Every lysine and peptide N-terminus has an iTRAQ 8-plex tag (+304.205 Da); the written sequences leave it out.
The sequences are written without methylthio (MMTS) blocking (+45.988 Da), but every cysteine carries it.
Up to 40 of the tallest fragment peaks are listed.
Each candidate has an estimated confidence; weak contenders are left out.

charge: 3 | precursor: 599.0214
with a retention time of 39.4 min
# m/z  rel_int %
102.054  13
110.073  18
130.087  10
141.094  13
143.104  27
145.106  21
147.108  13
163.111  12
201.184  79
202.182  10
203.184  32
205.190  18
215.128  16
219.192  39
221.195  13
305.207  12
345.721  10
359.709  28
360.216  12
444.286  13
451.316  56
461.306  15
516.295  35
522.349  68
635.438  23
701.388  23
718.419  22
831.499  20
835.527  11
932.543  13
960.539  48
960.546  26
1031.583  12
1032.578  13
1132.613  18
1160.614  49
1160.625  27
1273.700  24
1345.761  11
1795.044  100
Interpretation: RQELEAELAK
Probability: 0.99
Close rivals: none
PTMs: only the fixed ones
Calculated monoisotopic mass: 1794.0461 Da
Precursor error: -2.1 ppm
Intensity explained: 54%
Bonds covered: 8 of 9
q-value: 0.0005
Organism: Homo sapiens
Neutral mass: 1794.042 Da
Order taken from the database: Q2-E3
Peaks accounted for: [(1795.044, "precursor"), (522.349, "y2"), (451.316, "y1"), (960.539, "b5"), (516.295, "b6++"), (359.709, "b3++"), (1160.625, "b7"), (1273.700, "b8"), (635.438, "y3"), (701.388, "b3-NH3"), (718.419, "b3"), (831.499, "b4"), (461.306, "b1"), (1032.578, "b6 isotope"), (102.054, "immonium E"), (932.543, "a5"), (1031.583, "b6"), (835.527, "y5")]

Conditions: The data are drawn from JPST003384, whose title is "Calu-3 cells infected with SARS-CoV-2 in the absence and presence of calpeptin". Organism of origin: Homo sapiens. Conditions of this sample: strain: Calu-3; material: cells. Proteolytic enzyme: trypsin. Which instrument? TripleTOF 5600.